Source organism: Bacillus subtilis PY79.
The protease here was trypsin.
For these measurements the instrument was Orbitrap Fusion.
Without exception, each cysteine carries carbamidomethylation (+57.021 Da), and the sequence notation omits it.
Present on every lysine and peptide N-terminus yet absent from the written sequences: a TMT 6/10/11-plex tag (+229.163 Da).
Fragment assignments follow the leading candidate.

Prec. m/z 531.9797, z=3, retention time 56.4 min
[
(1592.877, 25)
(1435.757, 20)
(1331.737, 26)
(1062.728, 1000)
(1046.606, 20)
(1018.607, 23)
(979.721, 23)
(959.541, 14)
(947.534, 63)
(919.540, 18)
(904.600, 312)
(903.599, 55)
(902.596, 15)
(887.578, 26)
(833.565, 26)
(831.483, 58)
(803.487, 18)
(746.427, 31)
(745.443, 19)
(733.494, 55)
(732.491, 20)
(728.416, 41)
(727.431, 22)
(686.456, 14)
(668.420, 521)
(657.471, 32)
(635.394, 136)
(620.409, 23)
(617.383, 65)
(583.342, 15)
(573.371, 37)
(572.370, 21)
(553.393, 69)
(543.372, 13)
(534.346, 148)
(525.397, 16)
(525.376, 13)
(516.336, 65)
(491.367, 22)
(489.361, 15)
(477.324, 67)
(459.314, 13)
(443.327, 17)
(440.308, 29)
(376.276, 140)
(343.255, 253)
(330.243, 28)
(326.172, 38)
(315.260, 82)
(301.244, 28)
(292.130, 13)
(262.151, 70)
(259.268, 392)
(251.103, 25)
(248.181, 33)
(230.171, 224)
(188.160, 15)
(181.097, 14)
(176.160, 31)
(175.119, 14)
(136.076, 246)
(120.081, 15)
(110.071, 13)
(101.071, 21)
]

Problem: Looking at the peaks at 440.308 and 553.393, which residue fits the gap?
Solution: A residue mass of 113.084, that of leucine or isoleucine (L/I), matches the observed gap of 113.085.

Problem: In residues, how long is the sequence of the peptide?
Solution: Residues: 10.

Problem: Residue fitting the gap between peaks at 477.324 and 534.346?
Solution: Observed difference: 57.022. Matching residue: glycine (G). Residue mass: 57.021.

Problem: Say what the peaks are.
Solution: 376.276 y1, 477.324 y2, 534.346 y3, 635.394 y4, 343.255 b1, 440.308 b2, 553.393 b3, 668.420 b4, 831.483 b5, 959.541 b6, 459.314 y2-18, 516.336 y3-18, 617.383 y4-18, 745.443 y5-18, 746.427 y5-17, 315.260 a1, 525.397 a3, 803.487 a5, 326.172 PLD internal, 101.071 immonium Q, 136.076 immonium Y, 230.171 whole tag

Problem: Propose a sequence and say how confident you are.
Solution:
  IPLDYQTGTK (0.99)